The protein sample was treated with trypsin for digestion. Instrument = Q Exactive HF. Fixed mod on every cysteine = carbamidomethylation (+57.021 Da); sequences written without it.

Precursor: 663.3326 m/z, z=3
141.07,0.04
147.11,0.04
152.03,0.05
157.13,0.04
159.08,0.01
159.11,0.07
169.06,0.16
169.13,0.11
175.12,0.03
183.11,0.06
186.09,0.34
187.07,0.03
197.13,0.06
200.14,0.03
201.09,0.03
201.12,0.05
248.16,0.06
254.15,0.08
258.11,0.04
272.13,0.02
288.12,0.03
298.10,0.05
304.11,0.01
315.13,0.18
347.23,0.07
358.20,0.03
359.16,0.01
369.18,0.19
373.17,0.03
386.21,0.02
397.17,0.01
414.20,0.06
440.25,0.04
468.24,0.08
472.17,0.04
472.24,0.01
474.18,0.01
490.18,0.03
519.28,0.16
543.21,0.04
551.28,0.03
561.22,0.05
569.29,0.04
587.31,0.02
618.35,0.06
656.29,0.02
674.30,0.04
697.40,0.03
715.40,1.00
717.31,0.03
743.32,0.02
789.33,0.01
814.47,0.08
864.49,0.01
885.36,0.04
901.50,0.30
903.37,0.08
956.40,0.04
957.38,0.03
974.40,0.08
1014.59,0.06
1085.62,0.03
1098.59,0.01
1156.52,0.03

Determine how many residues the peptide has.
Its length is 20 residues.

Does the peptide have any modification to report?
No modifications to list.

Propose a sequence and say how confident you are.
- GQEVSDTGEAISVPVGDVTK - 99%

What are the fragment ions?
- y1, 147.11
- y2, 248.16
- y3, 347.23
- y5, 519.28
- y6, 618.35
- y7, 715.40
- y7(2+), 358.20
- y8, 814.47
- y9, 901.50
- y10, 1014.59
- y11, 1085.62
- b2, 186.09
- b3, 315.13
- b4, 414.20
- b7, 717.31
- b9, 903.37
- b10, 974.40
- y7-H2O, 697.40
- b2-NH3, 169.06
- b3-NH3, 298.10
- b4-NH3, 397.17
- b9-H2O, 885.36
- b10-H2O, 956.40
- b10-NH3, 957.38
- b12-H2O, 1156.52
- a4, 386.21
- int. TG-H2O, 141.07
- int. TG, 159.08
- int. VP-CO, 169.13
- int. IS-H2O, 183.11
- int. GE, 187.07
- int. VP, 197.13
- int. EA, 201.09
- int. IS, 201.12
- int. PVG, 254.15
- int. QE, 258.11
- int. VGD, 272.13
- int. TGE, 288.12
- int. SDT, 304.11
- int. TGEA, 359.16
- int. PVGD, 369.18
- int. GDVT, 373.17
- int. PVGDV, 468.24
- int. PVGDVT, 569.29

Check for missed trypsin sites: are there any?
Zero missed sites.

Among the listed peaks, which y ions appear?
y1, y2, y3, y5, y6, y7, y8, y9, y10 and y11.

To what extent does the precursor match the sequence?
theoretical_mz=663.3321; error=+0.7 ppm.